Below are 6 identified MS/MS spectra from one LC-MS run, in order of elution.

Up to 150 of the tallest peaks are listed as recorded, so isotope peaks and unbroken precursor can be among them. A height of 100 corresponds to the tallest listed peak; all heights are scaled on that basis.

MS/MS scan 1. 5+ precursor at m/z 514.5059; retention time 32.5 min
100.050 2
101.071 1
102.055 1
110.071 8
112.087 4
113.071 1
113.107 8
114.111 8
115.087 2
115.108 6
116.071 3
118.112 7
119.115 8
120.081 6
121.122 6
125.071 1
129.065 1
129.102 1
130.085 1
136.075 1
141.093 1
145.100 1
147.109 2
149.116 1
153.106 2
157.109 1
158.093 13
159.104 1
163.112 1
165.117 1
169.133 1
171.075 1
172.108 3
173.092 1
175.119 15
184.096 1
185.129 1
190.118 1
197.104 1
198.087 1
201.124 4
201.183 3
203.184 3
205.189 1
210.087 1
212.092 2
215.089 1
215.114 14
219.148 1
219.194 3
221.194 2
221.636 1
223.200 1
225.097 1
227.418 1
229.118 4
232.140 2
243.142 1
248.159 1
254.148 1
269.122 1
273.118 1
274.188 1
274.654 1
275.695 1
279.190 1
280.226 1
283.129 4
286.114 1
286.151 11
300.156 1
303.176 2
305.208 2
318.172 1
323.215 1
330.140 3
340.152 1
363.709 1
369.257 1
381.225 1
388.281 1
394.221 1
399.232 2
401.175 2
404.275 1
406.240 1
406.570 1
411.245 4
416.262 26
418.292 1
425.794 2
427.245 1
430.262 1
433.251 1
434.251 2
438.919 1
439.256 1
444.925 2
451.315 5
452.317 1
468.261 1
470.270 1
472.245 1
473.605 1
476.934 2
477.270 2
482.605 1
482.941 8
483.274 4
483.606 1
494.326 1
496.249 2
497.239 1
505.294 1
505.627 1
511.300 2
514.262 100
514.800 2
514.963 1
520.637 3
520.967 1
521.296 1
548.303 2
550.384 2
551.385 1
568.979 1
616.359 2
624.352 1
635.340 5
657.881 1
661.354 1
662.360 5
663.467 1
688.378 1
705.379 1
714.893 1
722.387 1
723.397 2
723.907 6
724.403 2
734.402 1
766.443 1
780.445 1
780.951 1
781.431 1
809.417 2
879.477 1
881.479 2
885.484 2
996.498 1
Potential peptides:
1. (itraq8)-LK(itraq8)HEDTNLASSTIVK(itraq8)	very likely, 95%
Modified residues: an iTRAQ 8-plex tag on the N-terminus, an iTRAQ 8-plex tag on K2 and an iTRAQ 8-plex tag on K15
Mass error: -4.6 ppm
Bonds covered: 10 of 14
Observed mass: 2567.493 Da
Peak labels: 102.055 is immonium E, 110.071 is immonium H, 113.107 is tag reporter, 114.111 is tag reporter, 115.108 is tag reporter, 118.112 is tag reporter, 119.115 is tag reporter, 121.122 is tag reporter, 275.695 is y2++, 411.245 is b5+++, 418.292 is b1, 425.794 is b2++, 444.925 is b6+++, 451.315 is y1, 452.317 is y1 isotope, 482.941 is b7+++, 483.274 is b7+++ isotope, 483.606 is b7+++ 2nd isotope, 494.326 is b3++, 520.637 is b8+++, 520.967 is b8+++ isotope, 550.384 is y2, 551.385 is y2 isotope, 616.359 is b5++, 657.881 is b6-H2O++, 663.467 is y3, 714.893 is b7-H2O++, 723.907 is b7++, 724.403 is b7++ isotope, 780.445 is b8++, 780.951 is b8++ isotope
Likely co-fragmented peptide: (itraq8)-ELDFVSHHVR (3+, m/z 514.95): 175.119 is y1, 548.303 is y4, 662.360 is b3, 734.402 is y6, 996.498 is y8

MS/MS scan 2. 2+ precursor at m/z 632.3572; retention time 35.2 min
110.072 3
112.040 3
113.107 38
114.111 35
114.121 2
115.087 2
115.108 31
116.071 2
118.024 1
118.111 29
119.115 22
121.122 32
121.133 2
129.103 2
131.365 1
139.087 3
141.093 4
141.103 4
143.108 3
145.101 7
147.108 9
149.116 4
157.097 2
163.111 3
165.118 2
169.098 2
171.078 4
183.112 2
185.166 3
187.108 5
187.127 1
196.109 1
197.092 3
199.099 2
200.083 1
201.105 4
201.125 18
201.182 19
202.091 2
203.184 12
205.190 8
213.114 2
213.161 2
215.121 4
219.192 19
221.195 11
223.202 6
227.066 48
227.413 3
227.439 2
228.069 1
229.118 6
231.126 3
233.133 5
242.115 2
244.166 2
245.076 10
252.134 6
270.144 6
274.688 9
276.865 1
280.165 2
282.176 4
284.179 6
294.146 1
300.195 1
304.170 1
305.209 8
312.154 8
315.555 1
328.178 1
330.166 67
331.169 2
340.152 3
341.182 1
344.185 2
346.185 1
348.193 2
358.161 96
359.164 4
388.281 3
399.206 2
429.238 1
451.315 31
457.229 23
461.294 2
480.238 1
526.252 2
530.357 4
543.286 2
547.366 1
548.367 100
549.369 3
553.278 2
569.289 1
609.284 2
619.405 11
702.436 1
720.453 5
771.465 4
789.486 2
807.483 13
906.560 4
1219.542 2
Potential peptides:
1. (ac)-SDIVSTAPK(itraq8)	near certain, 99%
Modified residues: acetylation on the N-terminus and an iTRAQ 8-plex tag on K9
Mass error: -2.1 ppm
Bonds covered: 7 of 8
Observed mass: 1262.700 Da
Peak labels: 113.107 is tag reporter, 114.111 is tag reporter, 114.121 is tag reporter, 115.108 is tag reporter, 118.111 is tag reporter, 119.115 is tag reporter, 121.122 is tag reporter, 141.103 is internal AP-CO, 169.098 is internal AP, 185.166 is internal IV-CO, 187.108 is internal VS, 201.125 is internal DI-CO, 213.161 is internal IV, 227.066 is b2-H2O, 228.069 is b2-H2O isotope, 229.118 is internal DI, 245.076 is b2, 252.134 is internal TAP-H2O, 270.144 is internal TAP, 330.166 is a3, 331.169 is a3 isotope, 340.152 is b3-H2O, 358.161 is b3, 359.164 is b3 isotope, 451.315 is y1, 457.229 is b4, 526.252 is b5-H2O, 530.357 is y2-H2O, 548.367 is y2, 549.369 is y2 isotope, 619.405 is y3, 702.436 is y4-H2O, 720.453 is y4, 789.486 is y5-H2O, 807.483 is y5, 906.560 is y6

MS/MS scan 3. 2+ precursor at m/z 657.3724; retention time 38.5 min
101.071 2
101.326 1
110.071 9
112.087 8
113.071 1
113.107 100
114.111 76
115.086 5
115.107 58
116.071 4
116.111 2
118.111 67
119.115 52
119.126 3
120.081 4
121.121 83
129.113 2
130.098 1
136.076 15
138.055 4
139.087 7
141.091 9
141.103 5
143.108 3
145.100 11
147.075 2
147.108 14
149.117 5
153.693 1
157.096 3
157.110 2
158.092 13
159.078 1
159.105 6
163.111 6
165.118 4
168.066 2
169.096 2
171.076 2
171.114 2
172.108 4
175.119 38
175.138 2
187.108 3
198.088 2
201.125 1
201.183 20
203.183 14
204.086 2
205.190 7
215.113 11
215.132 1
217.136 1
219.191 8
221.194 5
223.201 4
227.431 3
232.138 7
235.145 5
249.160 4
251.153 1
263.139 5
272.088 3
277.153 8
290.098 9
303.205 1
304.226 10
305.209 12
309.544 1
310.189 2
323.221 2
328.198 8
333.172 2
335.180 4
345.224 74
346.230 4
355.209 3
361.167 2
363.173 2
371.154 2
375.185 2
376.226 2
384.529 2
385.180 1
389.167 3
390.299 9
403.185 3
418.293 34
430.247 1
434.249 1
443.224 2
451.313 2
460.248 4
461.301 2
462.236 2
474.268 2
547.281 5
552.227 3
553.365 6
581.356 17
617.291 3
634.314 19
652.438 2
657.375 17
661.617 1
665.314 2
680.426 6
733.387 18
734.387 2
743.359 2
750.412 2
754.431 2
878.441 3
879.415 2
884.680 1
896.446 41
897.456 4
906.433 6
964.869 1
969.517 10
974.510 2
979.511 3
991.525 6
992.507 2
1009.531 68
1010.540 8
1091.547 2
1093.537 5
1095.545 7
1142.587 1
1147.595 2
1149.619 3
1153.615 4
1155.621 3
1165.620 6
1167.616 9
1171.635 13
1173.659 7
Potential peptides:
1. (itraq8)-LYVSSDLGR	near certain, 99%
Modified residues: an iTRAQ 8-plex tag on the N-terminus
Mass error: +0.7 ppm
Bonds covered: 8 of 8
Observed mass: 1312.730 Da
Peak labels: 112.087 is immonium R-NH3, 113.107 is tag reporter, 114.111 is tag reporter, 115.107 is tag reporter, 116.111 is tag reporter, 118.111 is tag reporter, 119.115 is tag reporter, 121.121 is tag reporter, 129.113 is immonium R, 136.076 is immonium Y, 158.092 is y1-NH3, 169.096 is internal VS-H2O, 171.114 is internal LG, 175.119 is y1, 187.108 is internal VS, 215.113 is y2-NH3, 232.138 is y2, 235.145 is internal YV-CO, 263.139 is internal YV, 272.088 is internal SSD-H2O, 290.098 is internal SSD, 328.198 is y3-NH3, 345.224 is y3, 346.230 is y3 isotope, 389.167 is internal VSSD, 390.299 is a1, 418.293 is b1, 443.224 is y4-NH3, 460.248 is y4, 547.281 is y5, 553.365 is a2, 581.356 is b2, 617.291 is y6-NH3, 634.314 is y6, 652.438 is a3, 657.375 is p++, 680.426 is b3, 733.387 is y7, 734.387 is y7 isotope, 878.441 is y8-H2O, 879.415 is y8-NH3, 896.446 is y8, 897.456 is y8 isotope, 969.517 is b6

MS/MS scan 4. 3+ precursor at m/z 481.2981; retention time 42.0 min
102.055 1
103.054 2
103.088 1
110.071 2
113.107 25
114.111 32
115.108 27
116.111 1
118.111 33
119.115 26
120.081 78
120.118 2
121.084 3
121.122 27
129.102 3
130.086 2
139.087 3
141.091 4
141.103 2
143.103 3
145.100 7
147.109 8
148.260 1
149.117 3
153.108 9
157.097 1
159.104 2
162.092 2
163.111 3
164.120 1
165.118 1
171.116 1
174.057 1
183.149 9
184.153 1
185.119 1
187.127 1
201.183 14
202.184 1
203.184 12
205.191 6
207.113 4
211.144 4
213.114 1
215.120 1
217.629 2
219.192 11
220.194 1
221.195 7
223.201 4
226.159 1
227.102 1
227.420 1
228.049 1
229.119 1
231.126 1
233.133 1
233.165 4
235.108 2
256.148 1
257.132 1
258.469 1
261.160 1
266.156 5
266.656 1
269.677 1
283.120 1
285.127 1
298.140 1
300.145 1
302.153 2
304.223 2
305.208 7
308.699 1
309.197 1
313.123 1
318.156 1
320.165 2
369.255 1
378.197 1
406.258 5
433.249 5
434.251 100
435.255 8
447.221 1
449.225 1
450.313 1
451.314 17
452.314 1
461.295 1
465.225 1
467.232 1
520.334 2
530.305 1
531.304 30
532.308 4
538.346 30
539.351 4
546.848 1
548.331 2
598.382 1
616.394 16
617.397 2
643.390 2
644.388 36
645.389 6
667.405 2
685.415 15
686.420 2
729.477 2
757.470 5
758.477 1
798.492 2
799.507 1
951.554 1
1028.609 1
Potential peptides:
1. (itraq8)-EPIIFSK(itraq8)	near certain, 99%
Modified residues: an iTRAQ 8-plex tag on the N-terminus and an iTRAQ 8-plex tag on K7
Mass error: -5.3 ppm
Bonds covered: 6 of 6
Observed mass: 1440.872 Da
Peak labels: 102.055 is immonium E, 113.107 is tag reporter, 114.111 is tag reporter, 115.108 is tag reporter, 116.111 is tag reporter, 118.111 is tag reporter, 119.115 is tag reporter, 120.118 is tag reporter, 121.122 is tag reporter, 183.149 is internal PI-CO, 184.153 is internal PI-CO isotope, 207.113 is internal FS-CO, 211.144 is internal PI, 226.159 is y1++, 233.165 is internal IF-CO, 235.108 is internal FS, 261.160 is internal IF, 269.677 is y2++, 305.208 is tag ion, 406.258 is a1, 434.251 is b1, 435.255 is b1 isotope, 451.314 is y1, 452.314 is y1 isotope, 520.334 is y2-H2O, 531.304 is b2, 532.308 is b2 isotope, 538.346 is y2, 539.351 is y2 isotope, 616.394 is a3, 617.397 is a3 isotope, 644.388 is b3, 645.389 is b3 isotope, 667.405 is y3-H2O, 685.415 is y3, 686.420 is y3 isotope, 729.477 is a4, 757.470 is b4, 758.477 is b4 isotope, 798.492 is y4

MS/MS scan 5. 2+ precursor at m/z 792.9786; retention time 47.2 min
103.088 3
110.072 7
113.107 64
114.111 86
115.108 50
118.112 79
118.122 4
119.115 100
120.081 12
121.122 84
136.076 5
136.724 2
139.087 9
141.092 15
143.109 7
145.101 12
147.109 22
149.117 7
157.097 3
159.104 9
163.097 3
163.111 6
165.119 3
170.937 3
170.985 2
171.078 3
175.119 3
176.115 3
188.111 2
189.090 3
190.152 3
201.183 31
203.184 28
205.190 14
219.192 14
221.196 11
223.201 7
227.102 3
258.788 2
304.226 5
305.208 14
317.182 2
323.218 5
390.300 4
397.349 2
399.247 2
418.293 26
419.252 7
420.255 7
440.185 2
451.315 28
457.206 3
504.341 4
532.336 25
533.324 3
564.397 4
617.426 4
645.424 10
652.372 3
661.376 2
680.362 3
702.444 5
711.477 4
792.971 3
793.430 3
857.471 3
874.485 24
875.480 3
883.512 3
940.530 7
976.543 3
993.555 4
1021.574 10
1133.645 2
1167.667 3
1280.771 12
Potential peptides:
1. (itraq8)-LNLGGDFIK(itraq8)	near certain, 99%
Modified residues: an iTRAQ 8-plex tag on the N-terminus and an iTRAQ 8-plex tag on K9
Mass error: -4.4 ppm
Bonds covered: 7 of 8
Observed mass: 1583.943 Da
Peak labels: 113.107 is tag reporter, 114.111 is tag reporter, 115.108 is tag reporter, 118.112 is tag reporter, 118.122 is tag reporter, 119.115 is tag reporter, 121.122 is tag reporter, 305.208 is tag ion, 390.300 is a1, 418.293 is b1, 451.315 is y1, 504.341 is a2, 532.336 is b2, 564.397 is y2, 617.426 is a3, 645.424 is b3, 702.444 is b4, 711.477 is y3, 792.971 is p++, 857.471 is b6-NH3, 874.485 is b6, 883.512 is y5, 940.530 is y6, 993.555 is a7, 1021.574 is b7, 1167.667 is y8

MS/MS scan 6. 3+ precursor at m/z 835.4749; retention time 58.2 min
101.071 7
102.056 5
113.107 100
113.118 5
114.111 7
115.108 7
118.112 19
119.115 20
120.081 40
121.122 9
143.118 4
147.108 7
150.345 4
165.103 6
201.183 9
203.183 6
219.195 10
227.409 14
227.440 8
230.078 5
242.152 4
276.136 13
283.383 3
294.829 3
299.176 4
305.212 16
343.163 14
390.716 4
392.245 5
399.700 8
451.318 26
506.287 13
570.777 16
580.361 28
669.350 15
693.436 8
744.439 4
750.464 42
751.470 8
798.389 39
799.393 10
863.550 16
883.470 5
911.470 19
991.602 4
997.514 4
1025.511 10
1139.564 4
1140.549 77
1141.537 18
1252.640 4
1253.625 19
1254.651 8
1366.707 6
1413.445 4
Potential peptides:
1. (itraq8)-SNYELNDILFQLGIEK(itraq8)	very likely, 90%
Modified residues: an iTRAQ 8-plex tag on the N-terminus and an iTRAQ 8-plex tag on K16
Mass error: +9.8 ppm
Bonds covered: 15 of 15
Observed mass: 2503.403 Da
Peak labels: 101.071 is immonium Q, 102.056 is immonium E, 113.107 is tag reporter, 113.118 is tag reporter, 114.111 is tag reporter, 115.108 is tag reporter, 118.112 is tag reporter, 119.115 is tag reporter, 121.122 is tag reporter, 230.078 is internal ND, 305.212 is tag ion, 343.163 is internal LND, 392.245 is b1, 451.318 is y1, 506.287 is b2, 580.361 is y2, 669.350 is b3, 693.436 is y3, 750.464 is y4, 751.470 is y4 isotope, 798.389 is b4, 799.393 is b4 isotope, 863.550 is y5, 911.470 is b5, 991.602 is y6, 1025.511 is b6, 1140.549 is b7, 1253.625 is b8, 1366.707 is b9

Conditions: The sample was obtained from Capra hircus. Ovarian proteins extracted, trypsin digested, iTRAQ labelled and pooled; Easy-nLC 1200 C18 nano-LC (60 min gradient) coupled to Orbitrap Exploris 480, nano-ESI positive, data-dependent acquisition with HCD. Conditions of this sample: strain: Anhui white goat; material: ovary; itraq mix: prepubertal and pubertal ovaries. The digestion used trypsin.